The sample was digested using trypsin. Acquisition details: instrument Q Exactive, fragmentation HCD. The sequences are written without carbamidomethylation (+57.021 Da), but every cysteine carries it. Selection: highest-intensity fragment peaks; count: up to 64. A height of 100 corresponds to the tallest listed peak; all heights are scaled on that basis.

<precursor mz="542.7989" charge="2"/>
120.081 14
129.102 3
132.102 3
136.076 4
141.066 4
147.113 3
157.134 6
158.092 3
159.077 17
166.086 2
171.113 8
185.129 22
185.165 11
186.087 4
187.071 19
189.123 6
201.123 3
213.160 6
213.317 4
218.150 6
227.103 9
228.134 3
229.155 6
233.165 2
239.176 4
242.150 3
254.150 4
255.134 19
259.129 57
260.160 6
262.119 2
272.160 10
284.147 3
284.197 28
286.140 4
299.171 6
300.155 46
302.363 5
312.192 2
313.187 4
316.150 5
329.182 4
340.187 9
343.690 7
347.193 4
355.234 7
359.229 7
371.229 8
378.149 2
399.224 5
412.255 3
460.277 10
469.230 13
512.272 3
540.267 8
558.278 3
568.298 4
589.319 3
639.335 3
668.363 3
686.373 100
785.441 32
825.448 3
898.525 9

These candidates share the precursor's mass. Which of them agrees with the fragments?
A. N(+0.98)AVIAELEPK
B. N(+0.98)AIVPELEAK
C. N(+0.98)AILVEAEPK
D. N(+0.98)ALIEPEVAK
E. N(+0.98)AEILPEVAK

Answer: B
b and y ions matched: 7 for A, 12 for B, 5 for C, 8 for D and 6 for E.

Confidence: 0.98
Peak labels:
mz,ion
129.102,y1-H2O
147.113,y1
157.134,int AI-CO
159.077,a2
185.129,int AI
185.165,int IV-CO
187.071,b2
201.123,y2-NH3
213.160,int IV
218.150,y2
227.103,int PE
272.160,a3
284.197,int AIV
300.155,b3
329.182,y3-H2O
340.187,int PEL
343.690,y6^2+
347.193,y3
371.229,a4
399.224,b4
460.277,y4
469.230,int PELE
540.267,int PELEA
589.319,y5
668.363,y6-H2O
686.373,y6
785.441,y7
898.525,y8